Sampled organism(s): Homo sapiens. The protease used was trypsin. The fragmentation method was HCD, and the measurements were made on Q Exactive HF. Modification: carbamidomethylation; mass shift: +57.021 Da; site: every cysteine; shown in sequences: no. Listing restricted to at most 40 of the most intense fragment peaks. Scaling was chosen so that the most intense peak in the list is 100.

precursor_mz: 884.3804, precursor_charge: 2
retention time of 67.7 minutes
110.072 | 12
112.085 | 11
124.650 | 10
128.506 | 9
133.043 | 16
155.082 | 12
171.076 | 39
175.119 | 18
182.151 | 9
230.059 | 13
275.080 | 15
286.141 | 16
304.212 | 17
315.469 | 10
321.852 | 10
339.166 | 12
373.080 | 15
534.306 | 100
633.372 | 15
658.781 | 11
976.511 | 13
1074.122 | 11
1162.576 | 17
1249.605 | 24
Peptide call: CNDESGEDVEVPYVR [99%]
Precursor error: +2.5 ppm
Explained intensity: 53%
Bonds covered: 7 of 14
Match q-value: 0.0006
Protein match: Ubiquitin-like modifier-activating enzyme 1 (UBA1, P22314)
Location: 1040-1054
Organism: Homo sapiens
Stretches of unproven order: C1-N2, D3-E4, G6-E7, D8-E10, P12-V14
Fragment annotation: 133.043: a1, 175.119: y1, 275.080: b2, 373.080: b3-NH3, 534.306: y4, 633.372: y5, 976.511: y8, 1162.576: y10, 1249.605: y11